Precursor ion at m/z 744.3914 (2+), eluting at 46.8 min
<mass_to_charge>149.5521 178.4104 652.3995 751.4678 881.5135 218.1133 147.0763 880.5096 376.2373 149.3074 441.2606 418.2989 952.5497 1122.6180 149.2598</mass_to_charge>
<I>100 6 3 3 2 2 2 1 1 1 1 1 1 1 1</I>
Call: [TMTpro]-IYAVEASTMAQ (90%)
Formula: C59[13C]7H107N13[15N]2O21S; Calculated mass: 1486.7662 Da; Mass error: +1.4 ppm; Neutral mass: 1486.768 Da
Peak annotations:
147.0763 → y1
218.1133 → y2
418.2989 → b1
652.3995 → b3
751.4678 → b4
880.5096 → b5

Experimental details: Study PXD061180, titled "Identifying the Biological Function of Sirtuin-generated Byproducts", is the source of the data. Sampled organism(s): Homo sapiens. The digestion used trypsin. Setup: Orbitrap Fusion Lumos, HCD.